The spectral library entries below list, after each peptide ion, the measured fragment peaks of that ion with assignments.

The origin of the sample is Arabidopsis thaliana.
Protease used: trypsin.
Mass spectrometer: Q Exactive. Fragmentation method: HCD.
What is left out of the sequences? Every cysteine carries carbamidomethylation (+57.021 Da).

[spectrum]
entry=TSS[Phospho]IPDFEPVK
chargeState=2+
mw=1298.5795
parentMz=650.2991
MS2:
136.076[0.03]
140.011[0.02]
143.082[0.03]
147.113[0.09] (y1+)
155.118[0.16]
161.092[0.07] (a2+)
175.119[0.04]
182.118[0.03]
183.113[0.05]
189.087[0.15] (b2+)
197.129[0.02] (int. PV)
203.140[0.02]
215.139[0.02]
226.236[0.05]
226.252[0.31]
240.098[0.13]
258.109[0.22] (b3-H3PO4+)
270.145[0.03]
272.173[0.02]
325.188[0.03]
343.198[0.07]
343.234[0.20] (y3+)
353.183[0.04]
356.086[0.04] (b3+)
371.193[0.25] (b4-H3PO4+)
416.216[0.30] (y7++)
489.200[0.05] (int. PDFE)
507.269[0.13] (y9-H3PO4++)
570.751[0.02]
592.307[0.06]
619.346[0.05] (y5+)
641.294[0.03] (p-H2O++)
685.326[0.02]
733.410[0.02]
734.374[0.05] (y6+)
831.425[1.00] (y7+)
944.510[0.04] (y8+)
1013.533[0.04] (y9-H3PO4+)
1111.512[0.06] (y9+)
1145.323[0.02]
How sure: secure

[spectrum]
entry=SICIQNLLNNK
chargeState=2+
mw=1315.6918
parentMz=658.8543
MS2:
143.118[0.05]
147.113[0.08] (y1+)
173.128[1.00] (a2+)
201.123[0.35] (b2+)
226.248[0.35]
244.130[0.04] (y2-NH3+)
246.127[0.32] (int. IC-CO)
261.156[0.17] (y2+)
270.145[0.15]
274.122[0.17] (int. IC)
286.140[0.05]
356.193[0.05] (int. IQN)
358.172[0.06] (y3-NH3+)
361.154[0.53] (b3+)
375.199[0.37] (y3+)
383.229[0.10]
402.180[0.09] (int. CIQ)
469.277[0.04] (int. IQNL)
474.239[0.05] (b4+)
488.282[0.26] (y4+)
516.224[0.06] (int. CIQN)
549.791[0.04]
550.284[0.13] (y9-NH3++)
558.795[0.43] (y9++)
601.367[0.13] (y5+)
612.280[0.04]
629.307[0.12]
698.383[0.05] (y6-NH3+)
699.314[0.04] (b6-NH3+)
715.410[0.33] (y6+)
742.395[0.04]
811.413[0.05] (b7-H2O+)
812.402[0.04] (b7-NH3+)
825.456[0.06]
826.443[0.23] (y7-NH3+)
829.421[0.07] (b7+)
843.468[0.58] (y7+)
956.552[0.42] (y8+)
1099.560[0.08] (y9-NH3+)
1116.583[0.67] (y9+)
How sure: secure